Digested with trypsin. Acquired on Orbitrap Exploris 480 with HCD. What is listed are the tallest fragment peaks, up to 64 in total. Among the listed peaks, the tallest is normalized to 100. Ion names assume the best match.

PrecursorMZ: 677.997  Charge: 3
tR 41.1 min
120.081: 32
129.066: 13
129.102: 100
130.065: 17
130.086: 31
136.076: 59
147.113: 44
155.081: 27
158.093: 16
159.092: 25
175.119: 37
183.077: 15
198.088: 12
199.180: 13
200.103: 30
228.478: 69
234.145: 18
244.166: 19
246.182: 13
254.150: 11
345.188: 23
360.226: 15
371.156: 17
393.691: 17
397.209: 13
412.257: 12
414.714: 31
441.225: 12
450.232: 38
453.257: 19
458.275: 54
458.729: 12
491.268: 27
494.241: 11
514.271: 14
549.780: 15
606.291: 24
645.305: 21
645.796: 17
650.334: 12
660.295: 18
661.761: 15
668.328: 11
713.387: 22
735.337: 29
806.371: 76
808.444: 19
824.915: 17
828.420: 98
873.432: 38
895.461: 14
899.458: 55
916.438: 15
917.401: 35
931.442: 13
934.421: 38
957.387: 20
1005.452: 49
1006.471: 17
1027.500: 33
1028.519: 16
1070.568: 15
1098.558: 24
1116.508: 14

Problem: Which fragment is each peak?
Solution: y1 = 147.113; y2 = 246.182; y3 = 360.226; y4 = 491.268; y5 = 606.291; y6 = 735.337; y7 = 806.371; y8 = 934.421; y9 = 1005.452; y12^2 = 660.295; b3 = 345.188; b4 = 458.275; b7 = 713.387; b8 = 828.420; b8^2 = 414.714; b9 = 899.458; b9^2 = 450.232; b10 = 1027.500; b10^2 = 514.271; b11 = 1098.558; b11^2 = 549.780; y1-H2O = 129.102; y1-NH3 = 130.086; y8-NH3 = 917.401; y9-H2O^2 = 494.241; y10-NH3 = 1116.508; b9-H2O^2 = 441.225; PG internal = 155.081; AQ internal = 200.103; PGTD internal = 371.156

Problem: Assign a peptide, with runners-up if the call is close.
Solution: STRIPGTDAQAQAEDMNVK
Assignment confidence: almost certain

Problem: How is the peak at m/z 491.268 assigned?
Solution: m/z: 491.268 | Ion: y4 | Description: the last 4 residues (MNVK), charge 1+

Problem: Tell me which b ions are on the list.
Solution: b3, b4, b7, b8, b9, b10 and b11.

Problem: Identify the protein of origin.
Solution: Mitotic deacetylase-associated SANT domain protein (MIDEAS, Q6PJG2), residues 572 to 590.

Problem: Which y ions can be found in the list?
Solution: y1, y2, y3, y4, y5, y6, y7, y8, y9 and y12.